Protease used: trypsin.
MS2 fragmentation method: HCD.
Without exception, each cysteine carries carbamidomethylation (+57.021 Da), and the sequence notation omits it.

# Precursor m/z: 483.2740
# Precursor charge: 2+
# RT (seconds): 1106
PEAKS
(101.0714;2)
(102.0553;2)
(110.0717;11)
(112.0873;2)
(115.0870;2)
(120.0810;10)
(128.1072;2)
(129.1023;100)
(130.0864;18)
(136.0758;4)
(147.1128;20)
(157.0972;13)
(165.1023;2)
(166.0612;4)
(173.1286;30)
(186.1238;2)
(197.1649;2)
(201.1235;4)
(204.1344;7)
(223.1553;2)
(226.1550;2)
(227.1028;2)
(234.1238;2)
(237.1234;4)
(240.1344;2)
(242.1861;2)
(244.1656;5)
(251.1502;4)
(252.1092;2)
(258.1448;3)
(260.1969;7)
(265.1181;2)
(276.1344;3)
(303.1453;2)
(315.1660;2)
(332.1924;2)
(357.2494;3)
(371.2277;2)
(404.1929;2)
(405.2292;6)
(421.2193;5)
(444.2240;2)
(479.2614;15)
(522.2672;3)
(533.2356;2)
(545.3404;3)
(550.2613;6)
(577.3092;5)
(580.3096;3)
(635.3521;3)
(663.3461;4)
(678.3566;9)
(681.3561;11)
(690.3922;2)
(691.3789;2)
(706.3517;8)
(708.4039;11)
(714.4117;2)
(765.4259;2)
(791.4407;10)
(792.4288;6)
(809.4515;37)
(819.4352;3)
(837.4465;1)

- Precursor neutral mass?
  The value is 964.533 Da, the product of (m/z − 1.00728) and 2.

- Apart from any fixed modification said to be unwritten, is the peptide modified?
  No reportable modification.

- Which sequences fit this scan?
  GVTYRELK [0.99]

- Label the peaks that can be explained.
  imm(E) 102.0553; imm(R-NH3) 112.0873; a(2) 129.1023; y(1)-NH3 130.0864; imm(Y) 136.0758; y(1) 147.1128; b(2) 157.0972; int. VT-CO 173.1286; int. VT 201.1235; int. TY-CO 237.1234; b(3)-H2O 240.1344; y(2)-H2O 242.1861; b(3) 258.1448; y(2) 260.1969; int. TY 265.1181; y(3)-H2O 371.2277; y(6)++ 405.2292; int. TYR 421.2193; y(4) 545.3404; int. TYRE 550.2613; b(5) 577.3092; a(6) 678.3566; y(5)-H2O 690.3922; y(5)-NH3 691.3789; b(6) 706.3517; y(5) 708.4039; y(6)-H2O 791.4407; y(6)-NH3 792.4288; y(6) 809.4515; b(7) 819.4352

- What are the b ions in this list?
  b2, b3, b5, b6 and b7.

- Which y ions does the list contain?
  y1, y2, y4, y5 and y6.

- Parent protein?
  Thiosulfate sulfurtransferase/rhodanese-like domain-containing protein 3 (Tstd3, Q9D0B5), residues 41 to 48.

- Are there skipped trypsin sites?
  The sequence shows 1: after R5.